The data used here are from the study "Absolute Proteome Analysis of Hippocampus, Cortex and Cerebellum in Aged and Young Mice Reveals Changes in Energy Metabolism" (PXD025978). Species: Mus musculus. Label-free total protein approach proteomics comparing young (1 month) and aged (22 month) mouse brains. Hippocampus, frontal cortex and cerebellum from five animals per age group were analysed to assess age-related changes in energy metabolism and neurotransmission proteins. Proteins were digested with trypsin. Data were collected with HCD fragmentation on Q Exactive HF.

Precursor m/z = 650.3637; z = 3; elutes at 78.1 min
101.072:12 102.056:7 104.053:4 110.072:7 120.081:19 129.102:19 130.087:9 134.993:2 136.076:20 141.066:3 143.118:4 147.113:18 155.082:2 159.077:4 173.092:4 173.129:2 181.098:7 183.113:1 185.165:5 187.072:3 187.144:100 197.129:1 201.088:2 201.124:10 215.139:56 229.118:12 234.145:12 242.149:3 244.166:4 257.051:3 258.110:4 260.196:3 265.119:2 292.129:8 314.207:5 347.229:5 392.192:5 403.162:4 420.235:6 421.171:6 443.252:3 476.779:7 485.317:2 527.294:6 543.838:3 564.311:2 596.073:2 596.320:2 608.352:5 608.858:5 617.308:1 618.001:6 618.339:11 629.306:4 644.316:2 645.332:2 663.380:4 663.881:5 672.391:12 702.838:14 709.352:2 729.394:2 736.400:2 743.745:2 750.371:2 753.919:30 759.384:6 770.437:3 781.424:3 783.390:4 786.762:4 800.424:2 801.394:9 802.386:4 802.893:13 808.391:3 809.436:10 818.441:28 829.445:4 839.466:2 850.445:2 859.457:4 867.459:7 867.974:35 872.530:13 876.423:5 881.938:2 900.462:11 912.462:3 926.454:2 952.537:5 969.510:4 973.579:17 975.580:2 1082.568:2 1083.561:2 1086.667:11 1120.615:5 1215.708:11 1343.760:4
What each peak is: 147.113 -> y1 +K; 234.145 -> y2 +S; 347.229 -> y3 +I; 872.530 -> y8; 973.579 -> y9 +T; 1086.667 -> y10 +L; 543.838 -> y10 2+; 1215.708 -> y11 +E; 608.352 -> y11 2+; 1343.760 -> y12 +Q; 672.391 -> y12 2+; 753.919 -> y13 2+ +Y; 818.441 -> y14 2+ +E; 867.974 -> y15 2+ +V; 215.139 -> b2 +TL; 314.207 -> b3 +V; 443.252 -> b4 +E; 129.102 -> y1-H2O; 130.087 -> y1-NH3; 663.380 -> y12-H2O 2+; 809.436 -> y14-H2O 2+; 859.457 -> y15-NH3 2+; 197.129 -> b2-H2O; 187.144 -> a2; 141.066 -> internal TG-H2O; 159.077 -> internal TG; 173.129 -> internal IS-CO; 183.113 -> internal IS-H2O; 201.124 -> internal IS; 229.118 -> internal VE; 242.149 -> internal IQ; 258.110 -> internal QE; 292.129 -> internal YQ; 403.162 -> internal EYQ-H2O; 421.171 -> internal EYQ; 101.072 -> imm Q; 102.056 -> imm E; 136.076 -> imm Y; 608.858 -> y11 2+ iso1; 663.881 -> y12-H2O 2+ iso1
Proposed peptide: TLVEYQELTGARIQISK [near certain]
Mods: none
Elemental formula: C86H145N23O28
Theoretical neutral mass: 1948.0629 Da
Mass error: +3.2 ppm
Matched intensity: 67%
Cleavages seen: 11 of 16
Order not shown by the fragments: T1-L2, G10-Q14